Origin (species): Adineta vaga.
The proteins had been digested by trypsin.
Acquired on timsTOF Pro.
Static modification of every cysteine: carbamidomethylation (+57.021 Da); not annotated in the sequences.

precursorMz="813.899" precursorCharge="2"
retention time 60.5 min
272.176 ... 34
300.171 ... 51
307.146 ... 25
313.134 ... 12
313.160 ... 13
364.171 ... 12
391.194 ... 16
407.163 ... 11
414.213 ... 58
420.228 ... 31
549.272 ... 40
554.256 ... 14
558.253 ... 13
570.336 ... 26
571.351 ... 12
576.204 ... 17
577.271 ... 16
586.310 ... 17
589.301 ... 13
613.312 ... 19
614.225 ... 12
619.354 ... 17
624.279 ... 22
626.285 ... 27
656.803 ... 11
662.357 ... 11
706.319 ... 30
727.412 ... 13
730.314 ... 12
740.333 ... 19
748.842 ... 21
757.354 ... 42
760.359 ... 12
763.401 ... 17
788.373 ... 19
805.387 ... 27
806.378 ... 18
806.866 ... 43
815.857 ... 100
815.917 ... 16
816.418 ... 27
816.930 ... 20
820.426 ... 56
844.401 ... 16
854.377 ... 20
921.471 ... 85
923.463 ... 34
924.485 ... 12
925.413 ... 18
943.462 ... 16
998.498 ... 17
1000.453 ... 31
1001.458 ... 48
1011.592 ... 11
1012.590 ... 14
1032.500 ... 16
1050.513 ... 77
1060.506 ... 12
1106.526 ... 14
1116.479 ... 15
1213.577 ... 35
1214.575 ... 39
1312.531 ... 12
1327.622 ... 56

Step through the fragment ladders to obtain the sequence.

A precursor at m/z 813.899 with charge 2+ means a neutral mass of 1625.783 Da.

Reading from the C-terminal end, the y series starts at water plus a proton (19.018):
y2 307.146: +288.128 = a gap consistent with C(+57.02) + K
y3 420.228: +113.082 = L/I
y4 549.272: +129.044 = E
y5 662.357: +113.085 = L/I
y6 763.401: +101.044 = T
y7 820.426: +57.025 = G
y8 921.471: +101.045 = T
y9 1050.513: +129.042 = E
y10 1213.577: +163.064 = Y
y11 1327.622: +114.045 = N
Beyond the last y ion, up to the whole peptide (MH+): 299.17 = a gap consistent with L/I + W

b ladder from the N-terminus, baseline proton = 1.007:
b2 300.171: +299.164 = a gap consistent with L/I + W
b3 414.213: +114.042 = N
b5 706.319: +292.106 = a gap consistent with E + Y

So far the sequence reads [gap 299.164]NYETGTLEL[gap 288.128], with masses in place of the unread parts. L stands for leucine or isoleucine, which have the same mass.

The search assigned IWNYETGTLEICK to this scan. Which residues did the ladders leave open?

Gap 299.164 -> IW (299.163)
Gap 288.128 -> C[+57.0215]K (288.126)
Total: 1625.776 Da calculated, 1625.783 Da from the precursor.

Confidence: 0.99
What each peak is:
307.146	y2
420.228	y3
549.272	y4
662.357	y5
763.401	y6
820.426	y7
921.471	y8
1050.513	y9
1213.577	y10
1327.622	y11
757.354	y12++
300.171	b2
414.213	b3
706.319	b5
1032.500	y9-H2O
748.842	y12-NH3++
1060.506	b9-H2O
272.176	a2
805.387	p-NH3++
1214.575	y10 isotope